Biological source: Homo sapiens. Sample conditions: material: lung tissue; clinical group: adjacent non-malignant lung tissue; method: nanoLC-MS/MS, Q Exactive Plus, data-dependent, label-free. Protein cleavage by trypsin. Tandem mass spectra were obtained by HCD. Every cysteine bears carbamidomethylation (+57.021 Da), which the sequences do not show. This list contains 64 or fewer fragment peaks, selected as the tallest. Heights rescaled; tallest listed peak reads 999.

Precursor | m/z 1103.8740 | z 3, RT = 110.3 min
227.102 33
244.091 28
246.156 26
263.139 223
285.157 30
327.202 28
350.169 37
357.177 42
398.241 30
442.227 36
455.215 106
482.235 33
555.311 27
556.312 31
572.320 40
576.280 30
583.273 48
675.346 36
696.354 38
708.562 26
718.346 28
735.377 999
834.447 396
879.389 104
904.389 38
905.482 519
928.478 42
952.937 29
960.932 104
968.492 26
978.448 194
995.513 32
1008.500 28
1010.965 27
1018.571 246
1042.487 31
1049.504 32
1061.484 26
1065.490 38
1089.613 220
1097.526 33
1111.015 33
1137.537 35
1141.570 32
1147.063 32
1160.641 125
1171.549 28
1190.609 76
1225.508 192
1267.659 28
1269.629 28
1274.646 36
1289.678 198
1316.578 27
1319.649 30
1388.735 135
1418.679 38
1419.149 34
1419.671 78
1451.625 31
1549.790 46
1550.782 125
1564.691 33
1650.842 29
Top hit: SLRDDYEVSCPELDQLVEAALAVPGVYGSR via the M+1 peak
Reliability: fairly confident
Intensity explained: 76%; Bonds covered: 16 of 29; Protein match: Galactokinase (GALK1, P51570); Protein positions: 313-342; Observed mass: 3308.600 Da (M+1 peak)
Ions assigned: y(7) (735.38); y(9) (905.48); y(8) (834.45); y(10) (1018.57); internal VY (263.14); y(11) (1089.61); y(13) (1289.68); b(8) (978.45); b(10) (1225.51); y(14) (1388.74); y(12) (1160.64); internal PELD (455.22); b(16)²⁺ (960.93); b(7) (879.39); internal PELDQ (583.27); internal LDQ (357.18); y(12)-NH3²⁺ (572.32); b(15)²⁺ (904.39); b(9) (1065.49); internal PELDQL (696.35); parent-H2O³⁺ (1097.53); b(13) (1564.69); internal PE (227.10); y(4) (482.24); b(12) (1451.63); y(7)-NH3 (718.35); internal DQ (244.09); internal AALA (327.20)